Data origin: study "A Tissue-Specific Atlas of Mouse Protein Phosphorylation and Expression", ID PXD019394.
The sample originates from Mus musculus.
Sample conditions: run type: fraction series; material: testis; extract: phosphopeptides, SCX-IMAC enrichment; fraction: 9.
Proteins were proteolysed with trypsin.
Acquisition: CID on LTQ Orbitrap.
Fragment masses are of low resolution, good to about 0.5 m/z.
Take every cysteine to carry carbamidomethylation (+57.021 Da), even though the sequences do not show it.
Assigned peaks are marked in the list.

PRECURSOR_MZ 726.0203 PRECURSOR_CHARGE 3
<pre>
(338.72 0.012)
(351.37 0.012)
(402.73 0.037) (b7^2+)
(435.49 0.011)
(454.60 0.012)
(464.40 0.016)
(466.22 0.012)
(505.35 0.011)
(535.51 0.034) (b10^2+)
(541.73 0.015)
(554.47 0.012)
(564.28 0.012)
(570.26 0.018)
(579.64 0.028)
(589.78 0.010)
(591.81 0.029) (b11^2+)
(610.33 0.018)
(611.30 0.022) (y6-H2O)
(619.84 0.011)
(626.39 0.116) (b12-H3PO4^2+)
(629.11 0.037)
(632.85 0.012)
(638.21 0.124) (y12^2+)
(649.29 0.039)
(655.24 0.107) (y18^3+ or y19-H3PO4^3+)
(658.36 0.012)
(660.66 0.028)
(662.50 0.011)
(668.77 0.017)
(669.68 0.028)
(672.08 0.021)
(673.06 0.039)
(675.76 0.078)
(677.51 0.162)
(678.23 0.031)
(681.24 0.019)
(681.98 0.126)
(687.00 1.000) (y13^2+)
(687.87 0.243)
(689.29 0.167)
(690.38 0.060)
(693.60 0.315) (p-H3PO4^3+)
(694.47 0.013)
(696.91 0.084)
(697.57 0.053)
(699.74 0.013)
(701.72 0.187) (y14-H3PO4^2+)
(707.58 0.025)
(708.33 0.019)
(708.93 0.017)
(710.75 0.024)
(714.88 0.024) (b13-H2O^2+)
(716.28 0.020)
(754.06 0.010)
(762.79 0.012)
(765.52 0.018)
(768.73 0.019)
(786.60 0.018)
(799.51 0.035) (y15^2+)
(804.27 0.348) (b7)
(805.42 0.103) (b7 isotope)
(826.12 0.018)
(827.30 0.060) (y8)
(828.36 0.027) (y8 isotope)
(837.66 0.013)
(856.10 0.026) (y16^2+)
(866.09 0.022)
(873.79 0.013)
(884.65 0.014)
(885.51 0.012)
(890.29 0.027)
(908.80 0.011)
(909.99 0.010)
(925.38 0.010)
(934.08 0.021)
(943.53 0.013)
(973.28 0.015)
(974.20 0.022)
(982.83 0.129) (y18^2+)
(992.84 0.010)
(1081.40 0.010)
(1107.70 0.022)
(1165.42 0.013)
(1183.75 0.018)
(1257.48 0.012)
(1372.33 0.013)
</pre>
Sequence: DPPRLPQPPALS[Phospho]PTSLHSAD (confidence 99%)
PTMs: phosphorylation on S12 | Chemical formula: C92H147N26O33P | Calculated monoisotopic mass: 2175.0361 Da | Precursor error: +1.3 ppm | Explained intensity: 58% | Bonds covered: 8 of 19 | Protein: Piwi-like protein 2 (Piwil2, Q8CDG1) | Position in protein: 178-197 | Cleavage: one end was not made by the enzyme